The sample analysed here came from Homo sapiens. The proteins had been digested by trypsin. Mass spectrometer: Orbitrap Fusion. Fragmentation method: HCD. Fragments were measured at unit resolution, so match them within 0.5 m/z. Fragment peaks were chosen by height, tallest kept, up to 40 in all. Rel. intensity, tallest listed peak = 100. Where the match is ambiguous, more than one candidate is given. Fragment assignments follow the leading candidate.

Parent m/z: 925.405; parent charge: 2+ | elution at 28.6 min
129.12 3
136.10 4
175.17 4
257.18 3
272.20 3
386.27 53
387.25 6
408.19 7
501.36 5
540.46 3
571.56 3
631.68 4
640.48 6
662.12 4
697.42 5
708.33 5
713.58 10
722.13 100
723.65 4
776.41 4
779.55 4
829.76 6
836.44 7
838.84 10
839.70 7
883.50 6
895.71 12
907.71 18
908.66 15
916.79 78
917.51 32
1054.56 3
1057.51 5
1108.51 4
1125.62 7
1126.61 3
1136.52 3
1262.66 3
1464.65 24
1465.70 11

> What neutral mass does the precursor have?
M = (m/z − 1.00728) × 2 = 1848.795 Da.

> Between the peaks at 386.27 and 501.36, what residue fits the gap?
The distance between the peaks is 115.09, which fits the residue mass of aspartate (D), 115.03.

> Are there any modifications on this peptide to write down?
Modified: yes (acetylation on the N-terminus).

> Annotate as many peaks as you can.
175.17 y(1); 272.20 y(2); 386.27 y(4); 501.36 y(5); 722.13 y(12)++; 779.55 y(13)++; 408.19 b(3); 708.33 b(5); 836.44 b(6); 1136.52 b(8); 1464.65 b(11); 838.84 b(14)++; 697.42 y(7)-NH3; 883.50 y(8)-NH3; 1125.62 y(10)-NH3; 1262.66 y(11)-NH3; 1108.51 a(8); 916.79 precursor-H2O++; 136.10 Imm-Y; 387.25 y(4) iso1; 1126.61 y(10)-NH3 iso1; 1465.70 b(11) iso1

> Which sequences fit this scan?
- [Acetyl]-SYDYHQNWGRDGGPR (confidence 99%)

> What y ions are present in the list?
y1, y2, y4, y5, y12 and y13.

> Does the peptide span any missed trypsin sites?
After R10; 1 in total.

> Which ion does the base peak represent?
m/z 722.13: y(12)++, the last 12 residues (YHQNWGRDGGPR), charge 2+.

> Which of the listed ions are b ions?
b3, b5, b6, b8, b11 and b14.